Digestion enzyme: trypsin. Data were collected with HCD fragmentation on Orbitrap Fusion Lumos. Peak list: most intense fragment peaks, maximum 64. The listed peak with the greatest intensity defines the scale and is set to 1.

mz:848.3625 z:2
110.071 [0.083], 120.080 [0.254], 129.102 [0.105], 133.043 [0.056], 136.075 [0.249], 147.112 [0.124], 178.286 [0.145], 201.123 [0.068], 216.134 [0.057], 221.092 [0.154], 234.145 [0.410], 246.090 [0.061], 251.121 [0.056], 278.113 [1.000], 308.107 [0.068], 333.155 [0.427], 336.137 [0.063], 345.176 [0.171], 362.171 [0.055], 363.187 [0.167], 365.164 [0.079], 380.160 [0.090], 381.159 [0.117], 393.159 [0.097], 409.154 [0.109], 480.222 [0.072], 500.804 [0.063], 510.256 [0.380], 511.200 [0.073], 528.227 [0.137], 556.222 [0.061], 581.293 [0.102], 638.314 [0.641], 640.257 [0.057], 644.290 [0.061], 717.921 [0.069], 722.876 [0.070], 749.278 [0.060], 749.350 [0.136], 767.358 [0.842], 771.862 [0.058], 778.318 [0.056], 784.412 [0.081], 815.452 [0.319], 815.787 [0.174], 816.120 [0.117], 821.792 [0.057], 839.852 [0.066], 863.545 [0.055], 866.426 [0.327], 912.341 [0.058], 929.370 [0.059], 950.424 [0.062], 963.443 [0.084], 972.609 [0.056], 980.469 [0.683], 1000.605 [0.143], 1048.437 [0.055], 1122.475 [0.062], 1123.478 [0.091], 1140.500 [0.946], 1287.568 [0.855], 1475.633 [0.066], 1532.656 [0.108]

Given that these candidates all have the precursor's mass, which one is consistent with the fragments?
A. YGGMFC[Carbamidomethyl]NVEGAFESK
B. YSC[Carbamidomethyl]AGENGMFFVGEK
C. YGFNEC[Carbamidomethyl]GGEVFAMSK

Choice A, YGGMFC[Carbamidomethyl]NVEGAFESK.

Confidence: firm
Fragment matches:
120.080 → imm. F
129.102 → y1-H2O+
133.043 → imm. C(cam)
136.075 → imm. Y
147.112 → y1+
216.134 → y2-H2O+
221.092 → b2+
234.145 → y2+
246.090 → int. GGM
278.113 → b3+
308.107 → int. FC[Carbamidomethyl]
336.137 → int. GMF
345.176 → y3-H2O+
363.187 → y3+
381.159 → a4+
393.159 → int. GGMF
409.154 → b4+
510.256 → y4+
528.227 → a5+
556.222 → b5+
581.293 → y5+
638.314 → y6+
644.290 → y11++
749.350 → y7-H2O+
767.358 → y7+
839.852 → parent-NH3++
866.426 → y8+
912.341 → b8-NH3+
929.370 → b8+
963.443 → y9-NH3+
980.469 → y9+
1123.478 → y10-NH3+
1140.500 → y10+
1287.568 → y11+
1475.633 → y13+
1532.656 → y14+